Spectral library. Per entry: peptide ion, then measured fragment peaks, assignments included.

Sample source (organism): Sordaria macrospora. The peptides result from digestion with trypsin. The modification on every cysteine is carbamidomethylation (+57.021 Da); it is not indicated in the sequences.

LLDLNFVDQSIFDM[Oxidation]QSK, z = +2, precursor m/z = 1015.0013
199.1801;29 <a2+>,201.1222;12 <internal SI>,
227.1750;28 <b2+>,228.1337;12 <internal LN>,
229.1177;12 <internal LD>,234.1448;10 <y2+>,
262.1193;11 <internal NF>,342.2017;100 <b3+>,
343.1600;23 <internal DLN>,375.2040;11 <internal LNF>,
427.1819;11,445.2448;13,
456.2458;14 <internal LDLN>,490.2258;22 <internal DLNF>,
509.2387;35 <y4+>,524.3059;12,
552.3027;24 <b5-NH3+>,603.3131;16,
624.2655;33 <y5+>,699.3661;13 <b6-NH3+>,
707.3362;29 <y6-CH4SO+>,716.3947;18 <b6+>,
771.3308;65 <y6+>,884.4092;19 <y7+>,
907.4424;18,971.4502;53 <y8+>,
1082.4886;19 <y9-NH3+>,1083.4709;13,
1099.5022;23 <y9+>,1150.5361;52 <y10-CH4SO+>,
1214.5314;77 <y10+>,1249.6089;18 <y11-CH4SO+>,
1250.5991;30,1313.6002;56 <y11+>,
1397.6826;23,1460.6802;17 <y12+>,
1461.6729;39,1511.7201;21,
1574.6868;11,1575.7037;34
Assignment confidence: 99%

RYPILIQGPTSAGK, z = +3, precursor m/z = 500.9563
110.0683;6,120.0808;8,
129.1021;9 <y1-H2O+>,136.0756;8 <immonium Y>,
147.1128;4 <y1+>,175.1187;3,
199.1806;3,204.1342;5 <y2+>,
242.1496;4 <internal IQ>,251.6599;4,
275.1727;5 <y3+>,280.6554;4 <y6++>,
320.1712;5 <b2+>,362.2033;10 <y4+>,
364.1907;7 <y8-H2O++>,399.1982;5,
416.2188;3,416.7184;8,
418.1704;3,463.2505;5 <y5+>,
530.3086;43 <b4+>,560.3019;14 <y6+>,
581.2853;9,587.3851;5,
615.3984;26 <a5+>,617.3246;44 <y7+>,
633.3481;3,643.3922;100 <b5+>,
651.3599;4,688.4330;6,
694.3721;5,719.8928;4,
727.3744;9 <y8-H2O+>,728.3557;26 <y8-NH3+>,
728.4835;10 <a6+>,738.3918;3,
745.3857;12 <y8+>,756.4758;21 <b6+>,
832.4307;4,858.4728;6 <y9+>
Assignment confidence: 99%

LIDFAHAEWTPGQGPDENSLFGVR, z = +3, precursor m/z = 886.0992
199.1806;10 <a2+>,283.1396;22 <internal PGQ>,
331.2084;17 <y3+>,340.1617;6 <internal PGQG>,
478.2760;17 <y4+>,591.3635;10 <y5+>,
669.3677;5 <a6+>,671.2788;5,
678.3948;16 <y6+>,697.3689;14 <b6+>,
737.3582;11,740.3994;4,
768.4018;19 <b7+>,792.4344;25 <y7+>,
897.4447;32 <b8+>,903.4590;6 <y8-H2O+>,
921.4779;29 <y8+>,940.3974;4,
958.4024;5,1036.4979;16 <y9+>,
1055.5317;7 <a9+>,1056.5154;5,
1083.5256;25 <b9+>,1133.5562;66 <y10+>,
1140.5483;6,1156.5668;5,
1166.5643;45 <b10-H2O+>,1172.5516;4 <y11-H2O+>,
1184.5664;41 <b10+>,1190.5815;100 <y11+>,
1300.6285;8 <y12-H2O+>,1301.5994;7 <y12-NH3+>,
1339.6425;4,1358.6321;4 <y13-NH3+>,
1375.6492;16 <y13+>,1455.6838;22 <y14-NH3+>,
1466.6852;4 <b13+>,1467.7075;5,
1472.7130;80 <y14+>,1524.7083;4
Assignment confidence: 99%

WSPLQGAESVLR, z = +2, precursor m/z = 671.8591
101.0699;6 <immonium Q>,120.0806;4,
130.0650;16,156.0807;5,
159.0914;16 <immonium W>,170.0604;4,
175.1189;10 <y1+>,183.1490;42 <internal PL-CO>,
185.0906;4 <internal SP>,196.4801;4,
199.1801;4,211.1438;26 <internal PL>,
228.1136;5,242.1498;4 <internal LQ>,
246.1236;7 <a2+>,257.0920;13,
274.1181;8 <b2+>,288.2031;4 <y2+>,
298.1763;4 <internal SPL>,339.2030;23 <internal PLQ>,
353.1613;6 <b3-H2O+>,354.1452;3,
387.2722;4 <y3+>,421.2269;11 <y8-H2O++>,
430.2347;7 <y8++>,474.3049;15 <y4+>,
486.7782;5 <y9++>,526.7878;7 <y10-NH3++>,
535.3041;63 <y10++>,578.8162;6 <y11++>,
603.3499;12 <y5+>,674.3858;16 <y6+>,
731.4047;100 <y7+>,841.4534;8 <y8-H2O+>,
842.4364;24 <y8-NH3+>,855.3699;3,
859.4630;97 <y8+>,972.5465;36 <y9+>,
1069.5984;72 <y10+>,1156.6296;11 <y11+>
Assignment confidence: 99%

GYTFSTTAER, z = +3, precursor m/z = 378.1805
84.0450;5 <immonium E-H2O>,86.0969;6,
101.0716;4,110.0716;5,
112.0874;3 <immonium R-NH3>,120.0809;23 <immonium F>,
136.0758;85 <immonium Y>,145.0973;4 <internal TA-CO>,
158.0934;4 <y1-NH3+>,173.0924;6 <internal TA>,
175.1195;32 <y1+>,177.1025;3,
193.0973;100 <a2+>,201.0871;3 <internal AE>,
203.1182;4,207.1125;3,
221.0926;14 <b2+>,221.1287;79 <internal TF-CO>,
231.1141;5 <internal TF-H2O>,249.1236;15 <internal TF>,
269.1248;4,287.1355;3 <y2-NH3+>,
304.1288;5 <b3-H2O+>,304.1621;23 <y2+>,
318.1455;3,322.1394;8 <b3+>,
340.1606;4,351.2065;4,
358.1725;4 <y3-NH3+>,375.1987;66 <y3+>,
423.2018;6,451.1979;3 <b4-H2O+>,
458.2378;3 <y4-H2O+>,476.2465;41 <y4+>,
541.2754;13,577.2972;10 <y5+>,
602.2908;8,628.3052;42,
646.3136;4 <y6-H2O+>,664.3273;30 <y6+>
Assignment confidence: 99%